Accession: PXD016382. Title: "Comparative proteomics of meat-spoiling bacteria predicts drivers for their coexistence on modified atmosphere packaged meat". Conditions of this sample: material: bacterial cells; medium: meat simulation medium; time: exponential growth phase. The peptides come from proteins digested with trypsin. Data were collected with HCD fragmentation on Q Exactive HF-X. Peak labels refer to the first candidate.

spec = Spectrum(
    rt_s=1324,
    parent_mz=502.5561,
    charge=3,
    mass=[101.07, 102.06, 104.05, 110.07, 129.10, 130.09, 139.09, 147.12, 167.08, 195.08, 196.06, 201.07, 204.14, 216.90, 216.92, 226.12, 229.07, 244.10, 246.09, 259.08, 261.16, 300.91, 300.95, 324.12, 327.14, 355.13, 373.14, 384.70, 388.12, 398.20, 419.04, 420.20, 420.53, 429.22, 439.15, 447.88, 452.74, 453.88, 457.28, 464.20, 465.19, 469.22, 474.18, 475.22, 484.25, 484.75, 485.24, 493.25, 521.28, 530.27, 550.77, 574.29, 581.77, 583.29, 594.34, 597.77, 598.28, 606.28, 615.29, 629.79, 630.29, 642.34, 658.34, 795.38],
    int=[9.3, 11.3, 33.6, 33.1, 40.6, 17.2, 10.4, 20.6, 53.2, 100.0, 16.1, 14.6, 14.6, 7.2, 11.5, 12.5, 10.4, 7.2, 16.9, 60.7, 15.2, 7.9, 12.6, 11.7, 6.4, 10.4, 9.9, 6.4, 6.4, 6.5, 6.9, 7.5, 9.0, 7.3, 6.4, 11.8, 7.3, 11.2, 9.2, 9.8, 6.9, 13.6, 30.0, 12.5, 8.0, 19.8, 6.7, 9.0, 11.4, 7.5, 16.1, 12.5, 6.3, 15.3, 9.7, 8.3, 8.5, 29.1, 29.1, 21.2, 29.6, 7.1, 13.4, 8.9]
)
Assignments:
y1: 147.12
y2: 261.16
y4: 521.28
y5: 658.34
y7++: 429.22
y8++: 493.25
y9++: 550.77
y10++: 615.29
y1-H2O: 129.10
y1-NH3: 130.09
y4-CH4SO: 457.28
y5-CH4SO: 594.34
y8-NH3++: 484.75
y10-CH4SO++: 583.29
y10-H2O++: 606.28
b2-H2O: 259.08
b3-H2O: 388.12
a1: 102.06
internal EDQ-H2O: 355.13
internal EDQ: 373.14
Imm-Q: 101.07
Imm-M: 104.05
Imm-H: 110.07
First choice: EM[Oxidation]EDQAQHM[Oxidation]LNK
Certainty: secure
Modified residues: oxidation on M2 and oxidation on M9
Precursor mass error: +11.8 ppm
Matched intensity: 43%
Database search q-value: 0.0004
Protein's organism: Carnobacterium divergens
Residues the ladder does not order: E1-M2, A6-Q7, M9-L10